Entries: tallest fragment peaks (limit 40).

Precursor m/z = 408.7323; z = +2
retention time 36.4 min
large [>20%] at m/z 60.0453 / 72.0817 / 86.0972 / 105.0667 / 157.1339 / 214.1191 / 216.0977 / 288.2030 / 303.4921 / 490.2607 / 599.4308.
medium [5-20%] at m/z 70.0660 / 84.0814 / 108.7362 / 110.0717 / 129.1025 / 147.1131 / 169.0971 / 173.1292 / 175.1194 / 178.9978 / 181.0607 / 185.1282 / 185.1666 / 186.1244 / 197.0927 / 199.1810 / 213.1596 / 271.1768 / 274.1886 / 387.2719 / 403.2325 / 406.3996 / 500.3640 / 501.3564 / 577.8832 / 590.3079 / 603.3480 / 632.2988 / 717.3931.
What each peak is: {"175.1194": "y1+", "288.2030": "y2+", "403.2325": "y3+", "490.2607": "y4+", "603.3480": "y5+", "717.3931": "y6+", "214.1191": "b2+", "271.1768": "y2-NH3+", "197.0927": "b2-NH3+", "186.1244": "a2+", "60.0453": "immonium S", "72.0817": "immonium V", "86.0972": "immonium L/I"}
Rank 1: VNISDLR, secure, 99%
Mods: none
Calculated monoisotopic mass: 815.4501 Da
Backbone bonds with an ion: 6 of 6
Protein match: Partner of Inscuteable (pins, Q9NH88)
Location: 382-388
Precursor neutral mass: 815.450 Da
Residues the ladder does not order: none

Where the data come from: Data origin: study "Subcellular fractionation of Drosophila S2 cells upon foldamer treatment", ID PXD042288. Sampled organism(s): Drosophila melanogaster. Experimental condition: material: cultured cells; medium: Schneider's Drosophila medium; time: 48 h. The proteins underwent trypsin digestion. Instrument used: Q Exactive HF. Fragmentation used: HCD.